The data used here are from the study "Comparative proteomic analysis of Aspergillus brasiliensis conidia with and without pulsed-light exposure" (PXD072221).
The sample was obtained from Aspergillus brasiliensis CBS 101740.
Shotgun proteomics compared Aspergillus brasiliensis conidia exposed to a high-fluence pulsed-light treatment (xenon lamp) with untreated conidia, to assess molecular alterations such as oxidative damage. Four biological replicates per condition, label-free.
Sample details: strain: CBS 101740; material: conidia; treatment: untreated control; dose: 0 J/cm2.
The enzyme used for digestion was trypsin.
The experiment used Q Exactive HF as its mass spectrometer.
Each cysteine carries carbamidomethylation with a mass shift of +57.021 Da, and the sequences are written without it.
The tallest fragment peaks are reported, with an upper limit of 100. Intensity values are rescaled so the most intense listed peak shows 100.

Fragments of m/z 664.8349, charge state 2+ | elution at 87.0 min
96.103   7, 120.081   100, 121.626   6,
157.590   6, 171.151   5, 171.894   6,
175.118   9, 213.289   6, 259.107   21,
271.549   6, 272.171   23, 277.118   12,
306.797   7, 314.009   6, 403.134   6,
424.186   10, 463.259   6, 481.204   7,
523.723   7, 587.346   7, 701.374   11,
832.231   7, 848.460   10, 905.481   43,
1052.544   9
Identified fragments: 120.08 imm F, 175.12 y1, 259.11 b2-H2O, 272.17 y2, 277.12 b2, 424.19 b3, 481.20 b4, 587.35 y5, 848.46 y7, 905.48 y8, 1052.54 y9
Peptide call: [Acetyl]-SFFGFNTTLPR [0.99]
Modifications: acetylation on the N-terminus
Theoretical neutral mass: 1327.6561 Da
Error: -0.6 ppm
Share of listed intensity explained: 73%
Backbone bonds with an ion: 6 of 10
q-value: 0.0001
From protein: mRNA decay factor PAT1 domain-containing protein (ASPBRDRAFT_190467, A0A1L9V007)
Species: Aspergillus brasiliensis
Residues the ladder does not order: S1-F2, F5-N6, T7-L9